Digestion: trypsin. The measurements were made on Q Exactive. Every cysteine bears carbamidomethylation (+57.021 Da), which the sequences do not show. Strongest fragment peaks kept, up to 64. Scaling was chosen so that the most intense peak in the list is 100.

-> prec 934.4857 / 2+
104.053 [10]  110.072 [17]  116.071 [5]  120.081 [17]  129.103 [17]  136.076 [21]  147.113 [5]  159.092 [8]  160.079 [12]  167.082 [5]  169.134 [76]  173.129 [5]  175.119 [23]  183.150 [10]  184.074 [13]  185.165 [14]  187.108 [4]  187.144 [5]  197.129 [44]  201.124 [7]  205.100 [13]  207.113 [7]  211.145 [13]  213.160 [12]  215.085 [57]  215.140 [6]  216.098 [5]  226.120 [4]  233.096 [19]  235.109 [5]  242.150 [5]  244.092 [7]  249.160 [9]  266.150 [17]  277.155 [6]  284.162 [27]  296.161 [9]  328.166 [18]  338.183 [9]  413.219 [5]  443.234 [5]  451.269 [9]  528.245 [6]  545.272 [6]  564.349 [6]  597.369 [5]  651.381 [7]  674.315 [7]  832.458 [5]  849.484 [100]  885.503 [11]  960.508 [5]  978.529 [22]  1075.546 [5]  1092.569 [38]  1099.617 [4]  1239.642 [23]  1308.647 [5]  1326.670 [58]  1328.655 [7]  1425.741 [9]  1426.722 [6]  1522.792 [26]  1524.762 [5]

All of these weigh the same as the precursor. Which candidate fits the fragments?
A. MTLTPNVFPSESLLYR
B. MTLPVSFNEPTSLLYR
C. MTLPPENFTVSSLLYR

B, namely MTLPVSFNEPTSLLYR. Matched b and y ions per candidate: 7 for A, 14 for B and 9 for C.

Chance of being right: 0.99
Ion assignments:
104.053	imm. M
120.081	imm. F
136.076	imm. Y
169.134	PV-CO internal
173.129	SL-CO internal
175.119	y1
183.150	LP-CO internal
187.108	VS internal
187.144	TL-CO internal
197.129	PV internal
201.124	SL internal
205.100	a2
207.113	SF-CO internal
211.145	LP internal
215.085	b2-H2O
215.140	TL internal
216.098	NE-CO internal
233.096	b2
235.109	SF internal
244.092	NE internal
249.160	LY-CO internal
266.150	PVS-H2O internal
277.155	LY internal
284.162	PVS internal
328.166	b3-H2O
338.183	y2
443.234	b4
451.269	y3
545.272	PVSFN internal
564.349	y4
651.381	y5
674.315	PVSFNE internal
832.458	y7-NH3
849.484	y7
960.508	y8-H2O
978.529	y8
1075.546	y9-NH3
1092.569	y9
1239.642	y10
1326.670	y11
1425.741	y12
1522.792	y13